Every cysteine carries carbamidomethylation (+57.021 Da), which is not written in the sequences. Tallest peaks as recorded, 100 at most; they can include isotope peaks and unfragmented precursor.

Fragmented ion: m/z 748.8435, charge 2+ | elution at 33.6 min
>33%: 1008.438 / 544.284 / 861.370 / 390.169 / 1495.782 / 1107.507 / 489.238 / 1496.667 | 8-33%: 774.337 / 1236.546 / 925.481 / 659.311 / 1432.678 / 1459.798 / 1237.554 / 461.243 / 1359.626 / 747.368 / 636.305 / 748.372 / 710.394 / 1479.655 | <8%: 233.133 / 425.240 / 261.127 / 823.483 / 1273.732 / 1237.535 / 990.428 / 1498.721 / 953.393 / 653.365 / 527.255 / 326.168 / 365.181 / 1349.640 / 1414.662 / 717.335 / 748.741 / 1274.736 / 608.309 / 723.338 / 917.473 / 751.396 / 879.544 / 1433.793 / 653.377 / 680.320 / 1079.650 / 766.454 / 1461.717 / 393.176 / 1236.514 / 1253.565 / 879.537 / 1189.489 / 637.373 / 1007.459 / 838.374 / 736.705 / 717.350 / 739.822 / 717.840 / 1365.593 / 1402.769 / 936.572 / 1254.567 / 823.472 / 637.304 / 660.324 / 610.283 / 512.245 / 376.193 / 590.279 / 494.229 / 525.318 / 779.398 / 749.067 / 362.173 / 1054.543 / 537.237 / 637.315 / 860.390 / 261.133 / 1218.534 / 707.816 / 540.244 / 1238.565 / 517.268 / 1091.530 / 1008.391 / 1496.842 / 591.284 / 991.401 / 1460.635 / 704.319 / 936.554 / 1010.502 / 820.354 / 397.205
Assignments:
* 376.19 = y3
* 544.28 = y5
* 659.31 = y6
* 774.34 = y7
* 861.37 = y8
* 1008.44 = y9
* 1107.51 = y10
* 1236.55 = y11
* 1349.64 = y12
* 261.13 = b2
* 390.17 = b3
* 489.24 = b4
* 636.31 = b5
* 723.34 = b6
* 953.39 = b8
* 527.26 = y5-17
* 990.43 = y9-18
* 1218.53 = y11-18
* 425.24 = b4-64
* 820.35 = b7-18
* 233.13 = a2
* 362.17 = a3
* 461.24 = a4
* 608.31 = a5
* 1496.67 = precursor
* 637.30 = b5 iso1
* 1237.55 = y11 iso1
* 1238.57 = y11 iso2
Likeliest peptide: M(+15.99)IEVFSN(+0.98)DPANSR
How sure: very strong, 99%
Modified residues: oxidation on M1 and deamidation on N7
Formula: C62H97N17O24S
Calculated monoisotopic mass: 1495.6613 Da
Precursor mass error: +7.4 ppm
Cleavages seen: 9 of 12
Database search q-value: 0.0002
Observed mass: 1495.672 Da
Order taken from the database: P9-A10, N11-R13

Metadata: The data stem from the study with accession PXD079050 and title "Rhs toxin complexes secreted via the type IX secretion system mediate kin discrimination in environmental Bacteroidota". Taxonomy: Chryseobacterium nematophagum. Experimental condition: material: culture supernatant (secreted proteins); time: overnight culture; extract: TCA precipitation. Protein digestion was performed with trypsin. Analysis was carried out on timsTOF HT.